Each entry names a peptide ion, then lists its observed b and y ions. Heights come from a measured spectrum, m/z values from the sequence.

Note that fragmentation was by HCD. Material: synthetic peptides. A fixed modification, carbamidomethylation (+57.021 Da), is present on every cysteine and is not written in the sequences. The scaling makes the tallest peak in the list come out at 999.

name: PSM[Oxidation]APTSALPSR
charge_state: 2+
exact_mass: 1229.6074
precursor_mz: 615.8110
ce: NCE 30
mass/charge;norm. int.;Ion
175.119;20;y1
185.092;80;b2
332.127;190;b3
359.204;190;y3
403.165;250;b4
414.732;80;y8++
450.251;20;y9++
472.288;50;y4
543.325;40;y5
567.285;30;y11++
630.357;60;y6
731.405;70;y7
759.334;20;b8
828.457;999;y8
872.418;40;b9
899.495;330;y9
1046.530;90;y10
1133.562;100;y11

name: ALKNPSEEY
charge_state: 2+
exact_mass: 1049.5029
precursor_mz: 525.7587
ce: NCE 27
mass/charge;norm. int.;Ion
182.081;789;y1
185.128;260;b2
306.179;10;b6++
311.124;100;y2
313.223;50;b3
370.701;40;b7++
427.266;240;b4
435.222;90;b8++
440.166;30;y3
490.240;40;y8++
524.319;20;b5
611.351;90;b6
624.251;270;y5
738.294;120;y6
740.394;420;b7
866.389;999;y7
869.436;460;b8
979.473;70;y8

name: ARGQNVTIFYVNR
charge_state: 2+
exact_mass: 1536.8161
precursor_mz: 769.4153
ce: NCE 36
mass/charge;norm. int.;Ion
175.119;916;y1
228.146;250;b2
285.167;166;b3
289.162;250;y2
388.230;166;y3
527.268;166;b5
551.294;333;y4
626.337;166;b6
698.362;500;y5
727.385;250;b7
811.446;333;y6
840.469;500;b8
912.494;999;y7
987.537;666;b9
1011.562;250;y8
1125.605;416;y9
1150.600;333;b10
1253.664;83;y10
1310.685;666;y11
1363.712;250;b12

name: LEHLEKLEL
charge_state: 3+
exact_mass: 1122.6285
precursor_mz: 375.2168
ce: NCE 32
mass/charge;norm. int.;Ion
132.102;999;y1
190.600;20;b3++
243.134;410;b2
261.145;30;y2
375.711;70;b6++
380.193;440;b3
441.258;150;y7++
493.277;40;b4
496.774;70;b8++
502.324;120;y4
505.779;40;y8++
622.320;110;b5
631.366;120;y5
744.450;80;y6
750.414;70;b6
863.499;30;b7

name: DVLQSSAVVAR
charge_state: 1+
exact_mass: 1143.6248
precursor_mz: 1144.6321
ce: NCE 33
mass/charge;norm. int.;Ion
175.119;490;y1
215.103;60;b2
246.156;60;y2
328.187;140;b3
345.224;80;y3
444.293;30;y4
456.245;90;b4
515.330;60;y5
543.277;100;b5
602.362;60;y6
630.309;50;b6
689.394;80;y7
701.346;160;b7
800.415;260;b8
817.453;60;y8
899.483;70;b9
930.537;40;y9
1029.605;999;y10

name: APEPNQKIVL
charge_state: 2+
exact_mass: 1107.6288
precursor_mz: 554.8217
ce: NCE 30
mass/charge;norm. int.;Ion
132.102;300;y1
169.097;766;b2
231.170;777;y2
298.140;921;b3
383.198;211;b7++
406.255;377;y7++
439.740;788;b8++
472.349;111;y4
489.274;611;b9++
509.235;55;b5
519.303;611;y9++
600.408;44;y5
637.294;189;b6
714.451;44;y6
765.389;588;b7
811.504;999;y7
878.473;588;b8
940.546;144;y8
977.541;155;b9

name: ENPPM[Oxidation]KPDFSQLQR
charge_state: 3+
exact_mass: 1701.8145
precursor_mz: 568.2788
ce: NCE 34
mass/charge;norm. int.;Ion
175.119;160;y1
244.093;160;b2
303.178;100;y2
416.262;220;y3
495.754;60;y8++
544.320;180;y4
559.801;160;y9++
631.352;310;y5
633.319;70;y10++
681.845;500;y11++
730.372;529;y12++
778.421;290;y6
893.448;100;y7
990.500;999;y8
1118.595;150;y9
1265.631;10;y10

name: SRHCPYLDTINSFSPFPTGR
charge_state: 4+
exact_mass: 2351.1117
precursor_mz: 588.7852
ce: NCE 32
mass/charge;norm. int.;Ion
175.119;50;y1
215.624;80;y4++
232.140;10;y2
244.140;20;b2
271.119;30;b4++
289.158;10;y5++
319.645;30;b5++
333.188;60;y3
337.685;180;y6++
377.506;10;b9+++
381.199;120;b3
401.177;130;b6++
430.241;959;y4
457.719;90;b7++
482.226;40;b12+++
515.232;230;b8++
541.230;180;b4
560.260;40;b14+++
565.756;430;b9++
577.309;190;y5
622.298;180;b10++
674.362;999;y6
679.320;380;b11++
722.836;280;b12++
761.394;390;y7
776.394;10;y14++
796.370;30;b13++
801.346;70;b6
839.886;50;b14++
914.430;100;b7
995.495;10;y9
1029.457;80;b8
1130.505;60;b9
1243.589;50;b10

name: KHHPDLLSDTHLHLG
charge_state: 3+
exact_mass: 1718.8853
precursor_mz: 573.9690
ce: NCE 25
mass/charge;norm. int.;Ion
189.123;260;y2
266.161;410;b2
288.666;60;y5++
308.154;110;b5++
326.182;220;y3
339.190;220;y6++
364.696;350;b6++
396.704;110;y7++
403.220;360;b3
421.238;589;b7++
439.266;100;y4
440.220;190;y8++
464.754;160;b8++
496.762;70;y9++
522.267;100;b9++
553.304;210;y10++
572.791;90;b10++
576.325;160;y5
615.300;120;b5
641.320;110;b11++
659.344;819;y12++
677.373;170;y6
697.862;200;b12++
727.873;999;y13++
728.384;849;b6
766.392;539;b13++
792.400;120;y7
796.402;490;y14++
879.432;500;y8

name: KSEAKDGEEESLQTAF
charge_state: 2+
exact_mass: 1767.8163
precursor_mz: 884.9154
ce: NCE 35
mass/charge;norm. int.;Ion
166.086;999;y1
216.134;140;b2
237.123;659;y2
338.171;160;y3
345.177;340;b3
416.214;420;b4
466.230;160;y4
544.309;579;b5
552.246;180;b10++
595.762;719;b11++
652.304;380;b12++
659.336;380;b6
716.334;400;b13++
845.400;300;b8
974.443;360;b9
1103.485;559;b10
1190.517;539;b11
1303.601;460;b12